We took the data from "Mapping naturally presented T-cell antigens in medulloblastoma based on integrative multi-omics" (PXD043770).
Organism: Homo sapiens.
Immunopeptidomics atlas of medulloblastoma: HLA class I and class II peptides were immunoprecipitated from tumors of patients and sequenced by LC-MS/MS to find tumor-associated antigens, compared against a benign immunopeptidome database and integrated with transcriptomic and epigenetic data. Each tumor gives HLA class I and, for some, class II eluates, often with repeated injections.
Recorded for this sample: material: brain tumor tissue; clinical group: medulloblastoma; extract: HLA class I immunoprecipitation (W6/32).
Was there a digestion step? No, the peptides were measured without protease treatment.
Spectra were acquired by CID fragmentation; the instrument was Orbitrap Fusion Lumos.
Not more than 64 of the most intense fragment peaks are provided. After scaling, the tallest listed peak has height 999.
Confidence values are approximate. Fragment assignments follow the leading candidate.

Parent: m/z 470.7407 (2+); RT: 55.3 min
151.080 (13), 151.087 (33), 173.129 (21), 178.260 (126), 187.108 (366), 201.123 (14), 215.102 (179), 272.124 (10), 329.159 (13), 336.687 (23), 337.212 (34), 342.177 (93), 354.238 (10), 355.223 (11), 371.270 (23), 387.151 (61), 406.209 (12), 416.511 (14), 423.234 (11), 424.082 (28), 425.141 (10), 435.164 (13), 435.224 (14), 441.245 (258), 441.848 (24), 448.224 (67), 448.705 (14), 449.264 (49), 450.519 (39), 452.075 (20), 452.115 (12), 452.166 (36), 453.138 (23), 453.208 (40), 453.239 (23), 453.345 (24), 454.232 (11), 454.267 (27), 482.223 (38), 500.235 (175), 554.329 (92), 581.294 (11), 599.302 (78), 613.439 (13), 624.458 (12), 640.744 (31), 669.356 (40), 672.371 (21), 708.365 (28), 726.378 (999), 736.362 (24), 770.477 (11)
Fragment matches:
| m/z | ion |
|---|---|
| 342.177 | y3 +HSV |
| 441.245 | y4 +V |
| 554.329 | y5 +I |
| 669.356 | y6 +D |
| 726.378 | y7 +G |
| 215.102 | b2 +DV |
| 272.124 | b3 +G |
| 387.151 | b4 +D |
| 500.235 | b5 +I |
| 599.302 | b6 +V |
| 736.362 | b7 +H |
| 423.234 | y4-H2O |
| 708.365 | y7-H2O |
| 482.223 | b5-H2O |
| 581.294 | b6-H2O |
| 187.108 | a2 |
Top candidate: DVGDIVHSV
How sure: very strong, 99%
Modified residues: none
Formula: C40H65N11O15
Monoisotopic mass: 939.4662 Da
Precursor error: +0.7 ppm
Bonds covered: 6 of 8
Protein: Lysine-specific demethylase 3A (KDM3A, Q9Y4C1)
Position in protein: 733-741
Taxon: Homo sapiens
Stretches of unproven order: D1-V2, S8-V9